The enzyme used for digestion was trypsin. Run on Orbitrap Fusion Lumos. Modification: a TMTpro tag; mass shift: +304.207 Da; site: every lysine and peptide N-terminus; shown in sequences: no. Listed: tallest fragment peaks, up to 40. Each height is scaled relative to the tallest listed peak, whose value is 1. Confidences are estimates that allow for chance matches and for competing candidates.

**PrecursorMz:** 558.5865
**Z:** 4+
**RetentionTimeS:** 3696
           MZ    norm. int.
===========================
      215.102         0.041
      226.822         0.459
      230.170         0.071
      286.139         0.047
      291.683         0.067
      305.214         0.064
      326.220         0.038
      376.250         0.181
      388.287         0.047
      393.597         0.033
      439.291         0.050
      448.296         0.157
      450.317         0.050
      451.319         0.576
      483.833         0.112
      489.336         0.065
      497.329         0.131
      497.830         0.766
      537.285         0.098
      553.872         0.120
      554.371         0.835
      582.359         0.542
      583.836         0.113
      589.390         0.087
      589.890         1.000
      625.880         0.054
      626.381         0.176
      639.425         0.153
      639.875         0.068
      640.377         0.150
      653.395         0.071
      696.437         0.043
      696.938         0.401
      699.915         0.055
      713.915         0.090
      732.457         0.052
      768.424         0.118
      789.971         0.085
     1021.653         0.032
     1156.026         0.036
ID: KGTVIAVDAN(deam)AMK (confidence 0.99)
Mods: deamidation on N10; Elemental formula: C80[13C]21H174N18[15N]6O28S; Precursor mass error: -0.3 ppm; Bond coverage: 10 of 12; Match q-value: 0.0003; Protein match: Large ribosomal subunit protein uL24 (rplX, Q6MPB7); Species: Bdellovibrio bacteriovorus
Assigned peaks:
b6^2: 589.890
b5^2: 554.371
b4^2: 497.830
y1: 451.319
y2: 582.359
b8^2: 696.938
b3^2: 448.296
b7^2: 639.425
y4: 768.424
b10^2: 789.971
y3: 653.395
y2^2: 291.683
tag ion: 305.214
b9^2: 732.457
b3-H2O^2: 439.291
int(AVD): 286.139
int(VD): 215.102